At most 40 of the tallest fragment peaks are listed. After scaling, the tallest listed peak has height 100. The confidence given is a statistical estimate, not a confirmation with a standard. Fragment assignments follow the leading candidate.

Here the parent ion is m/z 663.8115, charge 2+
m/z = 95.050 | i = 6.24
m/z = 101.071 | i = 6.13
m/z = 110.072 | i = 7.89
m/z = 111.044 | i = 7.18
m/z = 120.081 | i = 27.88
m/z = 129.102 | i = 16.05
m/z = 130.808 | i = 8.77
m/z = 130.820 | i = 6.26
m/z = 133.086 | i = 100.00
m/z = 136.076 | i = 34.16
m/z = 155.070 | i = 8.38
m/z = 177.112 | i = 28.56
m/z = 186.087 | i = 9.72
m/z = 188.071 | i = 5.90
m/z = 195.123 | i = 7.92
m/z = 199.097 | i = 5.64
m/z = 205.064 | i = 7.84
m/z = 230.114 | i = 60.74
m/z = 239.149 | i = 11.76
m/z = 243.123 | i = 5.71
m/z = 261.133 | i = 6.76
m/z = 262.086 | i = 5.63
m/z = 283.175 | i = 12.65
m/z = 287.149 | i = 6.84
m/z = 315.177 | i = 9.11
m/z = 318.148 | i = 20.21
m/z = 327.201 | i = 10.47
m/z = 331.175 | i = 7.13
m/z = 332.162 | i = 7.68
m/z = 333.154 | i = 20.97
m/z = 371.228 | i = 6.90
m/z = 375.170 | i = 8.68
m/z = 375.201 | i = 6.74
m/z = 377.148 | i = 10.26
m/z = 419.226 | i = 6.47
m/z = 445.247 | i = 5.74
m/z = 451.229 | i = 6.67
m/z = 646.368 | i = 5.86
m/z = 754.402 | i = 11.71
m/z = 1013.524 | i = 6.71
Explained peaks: 101.071 Imm-Q | 120.081 Imm-F | 136.076 Imm-Y | 186.087 b2 | 230.114 y2 | 327.201 int. VLN | 333.154 b3 | 375.170 int. LNM[Oxidation] | 377.148 y3
Candidate: NAFYQVLNM[Oxidation]PN (prob. 90%)
PTMs: oxidation on M9
Elemental formula: C59H87N15O18S
Error: +0.8 ppm
Source protein: Immunoglobulin G-binding protein A (spa, P38507)
Taxon: Staphylococcus aureus

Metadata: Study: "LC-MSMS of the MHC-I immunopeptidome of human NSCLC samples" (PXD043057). The sample is from Homo sapiens. Sample conditions: material: lung tumor tissue; clinical group: non-small cell lung carcinoma; extract: MHC class I immunoprecipitation (W6/32), eluted peptides. Note that the peptides were measured with no protease digestion. MS instrument: orbitrap.